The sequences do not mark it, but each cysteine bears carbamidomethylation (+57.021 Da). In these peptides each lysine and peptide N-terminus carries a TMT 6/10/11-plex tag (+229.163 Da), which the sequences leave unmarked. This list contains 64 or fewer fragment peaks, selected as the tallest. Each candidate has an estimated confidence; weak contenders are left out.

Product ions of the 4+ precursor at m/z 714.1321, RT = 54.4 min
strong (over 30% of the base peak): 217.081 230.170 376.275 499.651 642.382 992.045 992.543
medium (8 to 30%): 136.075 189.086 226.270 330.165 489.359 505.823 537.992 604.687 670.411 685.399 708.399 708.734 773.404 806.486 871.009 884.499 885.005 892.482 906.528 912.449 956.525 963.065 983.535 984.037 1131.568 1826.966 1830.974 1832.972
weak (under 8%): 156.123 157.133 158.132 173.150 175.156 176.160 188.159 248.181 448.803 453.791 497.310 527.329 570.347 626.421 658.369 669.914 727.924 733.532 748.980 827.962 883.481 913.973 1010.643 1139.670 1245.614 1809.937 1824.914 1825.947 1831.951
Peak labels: y1 (376.275), y2 (489.359), y3 (626.421), b4(2+) (453.791), b5(2+) (527.329), b7(2+) (658.369), b9(2+) (773.404), b11(2+) (912.449), imm. Y (136.075), whole tag (230.170)
Proposed peptide: KYGVFFDDDYDYLQHLK
Estimated confidence: 90%
Mods: only the fixed ones; Monoisotopic mass: 2852.4994 Da; Error: -0.0 ppm; Share of listed intensity explained: 20%; Bond coverage: 8 of 16; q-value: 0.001; From protein: Protein LTV1 homolog (LTV1, Q96GA3); Organism: Homo sapiens; Order not fixed by the main ion series: K1-V4, F6-D7, Y10-D11, Y12-Q14

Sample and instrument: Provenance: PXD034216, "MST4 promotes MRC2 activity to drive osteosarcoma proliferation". Organism: Homo sapiens. The sample: strain: SaOS-2; material: osteosarcoma cells; tmt mix: MST4 overexpression and empty vector control, three replicates each. The digestion used trypsin. Setup: Orbitrap Fusion, HCD.